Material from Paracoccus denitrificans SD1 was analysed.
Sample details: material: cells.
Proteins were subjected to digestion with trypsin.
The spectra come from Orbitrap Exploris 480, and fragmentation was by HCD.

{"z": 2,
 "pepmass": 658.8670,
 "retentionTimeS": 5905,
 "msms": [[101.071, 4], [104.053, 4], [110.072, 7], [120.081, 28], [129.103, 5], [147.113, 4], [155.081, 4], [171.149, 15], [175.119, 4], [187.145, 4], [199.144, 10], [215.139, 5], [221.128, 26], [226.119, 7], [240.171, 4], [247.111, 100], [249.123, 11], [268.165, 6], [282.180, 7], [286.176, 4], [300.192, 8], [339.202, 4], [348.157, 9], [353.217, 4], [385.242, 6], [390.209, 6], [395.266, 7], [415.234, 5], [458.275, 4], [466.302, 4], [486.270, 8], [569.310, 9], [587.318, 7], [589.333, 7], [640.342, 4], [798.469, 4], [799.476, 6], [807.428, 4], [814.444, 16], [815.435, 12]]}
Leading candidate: VVTIAPGIFATPM [fair, 65%]
Measured neutral mass: 1315.719 Da
Ions assigned: M immonium at 104.053 | F immonium at 120.081 | PG internal at 155.081 | a2 at 171.149 | TI-CO internal at 187.145 | b2 at 199.144 | TI internal at 215.139 | APG internal at 226.119 | y2 at 247.111 | PGI internal at 268.165 | b3-H2O at 282.180 | TIA internal at 286.176 | b3 at 300.192 | IAPG internal at 339.202 | y3 at 348.157 | VTIA internal at 385.242 | b4-H2O at 395.266 | PGIF internal at 415.234 | b5-H2O at 466.302 | PGIFA internal at 486.270 | PGIFAT internal at 587.318